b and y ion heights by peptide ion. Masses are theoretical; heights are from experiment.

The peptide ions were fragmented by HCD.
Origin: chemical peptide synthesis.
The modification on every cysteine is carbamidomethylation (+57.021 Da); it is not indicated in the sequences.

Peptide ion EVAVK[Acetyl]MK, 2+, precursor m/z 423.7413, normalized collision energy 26
mass_to_charge = 147.113; intensity = 6; assignment = y1 | mass_to_charge = 229.118; intensity = 8; assignment = b2 |
mass_to_charge = 274.167; intensity = 5; assignment = y4^2 | mass_to_charge = 278.153; intensity = 18; assignment = y2 |
mass_to_charge = 300.155; intensity = 2; assignment = b3 | mass_to_charge = 309.686; intensity = 13; assignment = y5^2 |
mass_to_charge = 359.220; intensity = 1; assignment = y6^2 | mass_to_charge = 448.259; intensity = 100; assignment = y3 |
mass_to_charge = 547.327; intensity = 35; assignment = y4 | mass_to_charge = 618.364; intensity = 91; assignment = y5 |
mass_to_charge = 717.433; intensity = 2; assignment = y6

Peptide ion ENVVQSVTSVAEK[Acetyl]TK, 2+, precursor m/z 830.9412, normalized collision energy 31
mass_to_charge = 147.113; intensity = 3; assignment = y1 | mass_to_charge = 244.093; intensity = 87; assignment = b2 |
mass_to_charge = 248.160; intensity = 7; assignment = y2 | mass_to_charge = 343.161; intensity = 100; assignment = b3 |
mass_to_charge = 418.266; intensity = 23; assignment = y3 | mass_to_charge = 442.230; intensity = 23; assignment = b4 |
mass_to_charge = 547.309; intensity = 17; assignment = y4 | mass_to_charge = 570.288; intensity = 3; assignment = b5 |
mass_to_charge = 618.346; intensity = 41; assignment = y5 | mass_to_charge = 657.320; intensity = 3; assignment = b6 |
mass_to_charge = 717.414; intensity = 16; assignment = y6 | mass_to_charge = 804.446; intensity = 31; assignment = y7 |
mass_to_charge = 905.494; intensity = 82; assignment = y8 | mass_to_charge = 1004.562; intensity = 32; assignment = y9 |
mass_to_charge = 1091.594; intensity = 87; assignment = y10 | mass_to_charge = 1219.653; intensity = 67; assignment = y11 |
mass_to_charge = 1318.721; intensity = 43; assignment = y12

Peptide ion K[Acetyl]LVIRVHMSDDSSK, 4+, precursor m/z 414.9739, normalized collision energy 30
mass_to_charge = 147.113; intensity = 48; assignment = y1 | mass_to_charge = 161.092; intensity = 2; assignment = y3^2 |
mass_to_charge = 234.145; intensity = 38; assignment = y2 | mass_to_charge = 284.197; intensity = 29; assignment = b2 |
mass_to_charge = 296.864; intensity = 16; assignment = b7^3 | mass_to_charge = 321.177; intensity = 62; assignment = y3 |
mass_to_charge = 326.729; intensity = 19; assignment = b5^2 | mass_to_charge = 369.555; intensity = 21; assignment = b9^3 |
mass_to_charge = 376.263; intensity = 7; assignment = b6^2 | mass_to_charge = 383.265; intensity = 18; assignment = b3 |
mass_to_charge = 385.155; intensity = 5; assignment = y7^2 | mass_to_charge = 407.897; intensity = 19; assignment = b10^3 |
mass_to_charge = 425.543; intensity = 3; assignment = y11^3 | mass_to_charge = 436.204; intensity = 46; assignment = y4 |
mass_to_charge = 444.793; intensity = 65; assignment = b7^2 | mass_to_charge = 446.240; intensity = 15; assignment = b11^3 |
mass_to_charge = 458.566; intensity = 48; assignment = y12^3 | mass_to_charge = 496.261; intensity = 50; assignment = y13^3 |
mass_to_charge = 510.313; intensity = 8; assignment = b8^2 | mass_to_charge = 551.231; intensity = 53; assignment = y5 |
mass_to_charge = 553.829; intensity = 5; assignment = b9^2 | mass_to_charge = 581.269; intensity = 10; assignment = y10^2 |
mass_to_charge = 611.342; intensity = 17; assignment = b10^2 | mass_to_charge = 637.812; intensity = 63; assignment = y11^2 |
mass_to_charge = 638.263; intensity = 100; assignment = y6 | mass_to_charge = 652.450; intensity = 18; assignment = b5 |
mass_to_charge = 668.856; intensity = 36; assignment = b11^2 | mass_to_charge = 687.346; intensity = 36; assignment = y12^2 |
mass_to_charge = 712.372; intensity = 8; assignment = b12^2 | mass_to_charge = 743.888; intensity = 4; assignment = y13^2 |
mass_to_charge = 751.519; intensity = 48; assignment = b6 | mass_to_charge = 769.303; intensity = 22; assignment = y7 |
mass_to_charge = 888.578; intensity = 9; assignment = b7